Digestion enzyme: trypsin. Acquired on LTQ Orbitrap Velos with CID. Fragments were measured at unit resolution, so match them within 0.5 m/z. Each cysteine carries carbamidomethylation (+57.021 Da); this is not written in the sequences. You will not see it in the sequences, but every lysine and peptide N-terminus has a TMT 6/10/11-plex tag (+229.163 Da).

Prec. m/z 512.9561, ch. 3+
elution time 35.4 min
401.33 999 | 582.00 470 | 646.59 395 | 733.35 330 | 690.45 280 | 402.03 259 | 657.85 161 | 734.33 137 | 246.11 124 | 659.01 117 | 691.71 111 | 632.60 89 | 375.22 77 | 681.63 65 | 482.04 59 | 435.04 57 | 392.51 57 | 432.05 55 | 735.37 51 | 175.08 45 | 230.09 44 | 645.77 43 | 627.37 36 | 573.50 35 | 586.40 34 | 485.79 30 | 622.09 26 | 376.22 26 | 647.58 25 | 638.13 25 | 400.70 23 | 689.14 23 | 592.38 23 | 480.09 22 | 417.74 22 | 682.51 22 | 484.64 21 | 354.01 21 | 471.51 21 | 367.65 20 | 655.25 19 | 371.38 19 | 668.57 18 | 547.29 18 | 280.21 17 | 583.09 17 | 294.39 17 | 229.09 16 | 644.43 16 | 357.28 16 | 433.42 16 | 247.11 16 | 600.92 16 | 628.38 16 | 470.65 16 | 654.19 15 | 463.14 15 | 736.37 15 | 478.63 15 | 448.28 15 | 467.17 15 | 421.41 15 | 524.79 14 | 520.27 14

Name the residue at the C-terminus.
Residue: arginine (R).

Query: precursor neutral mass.
1535.846 Da, i.e. (m/z − 1.00728) × 3.

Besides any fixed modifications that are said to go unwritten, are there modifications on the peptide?
Nope.

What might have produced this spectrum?
KFQQGDEAR
ID confidence: 99%
Alternative assignments: nothing close

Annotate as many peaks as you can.
b6++	582.00
b7++	646.59
y7++	402.03
y2	246.11
y3	375.22
y1	175.08
y3 iso1	376.22

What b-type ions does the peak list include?
b6 and b7.

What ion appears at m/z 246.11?
The identity of the m/z 246.11 peak is y2: the last 2 residues (AR), charge 1+.

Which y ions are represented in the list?
y1, y2, y3 and y7.

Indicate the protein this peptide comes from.
isoleucine--tRNA ligase (PCAL00307_LOCUS3508, A0A7S3ZN01), residues 285 to 293 (other genes whose proteins hold it: 4).